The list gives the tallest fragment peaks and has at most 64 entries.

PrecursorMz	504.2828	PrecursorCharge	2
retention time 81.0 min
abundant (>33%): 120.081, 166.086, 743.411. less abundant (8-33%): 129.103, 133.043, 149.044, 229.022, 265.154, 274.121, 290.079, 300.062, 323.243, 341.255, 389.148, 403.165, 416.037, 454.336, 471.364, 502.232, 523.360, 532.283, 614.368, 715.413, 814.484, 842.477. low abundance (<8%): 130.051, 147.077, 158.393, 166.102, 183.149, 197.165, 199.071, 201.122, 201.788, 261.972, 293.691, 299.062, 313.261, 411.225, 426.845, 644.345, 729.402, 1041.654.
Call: KLVLC(cam)EVF [confident, 99%]
PTMs: carbamidomethylation on C5; Precursor mass error: -1.1 ppm; Intensity explained: 73%; Cleavages seen: 5 of 7; Protein: Glutamine synthetase (GLUL, P15104); Organism: Homo sapiens; Neutral mass: 1006.551 Da
Matched peaks:
120.08 imm(F)
133.04 imm(C(cam))
166.09 y1
265.15 y2
274.12 int LC(cam)
290.08 int C(cam)E
313.26 a3
323.24 b3-18
341.26 b3
389.15 int C(cam)EV
403.17 int LC(cam)E
454.34 b4
502.23 int VLC(cam)E
614.37 b5
715.41 a6
743.41 b6
814.48 a7
842.48 b7

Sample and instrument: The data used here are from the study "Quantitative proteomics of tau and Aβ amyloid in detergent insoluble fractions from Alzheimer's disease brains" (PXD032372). The sample is from Homo sapiens. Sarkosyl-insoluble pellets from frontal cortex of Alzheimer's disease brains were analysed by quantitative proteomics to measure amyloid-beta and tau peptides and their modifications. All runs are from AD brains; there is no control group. The sample: material: frontal cortex; clinical group: Alzheimer's disease. Enzymatic digestion was performed using Lys-N. The instrument in this experiment was Orbitrap Eclipse; ions were fragmented by HCD.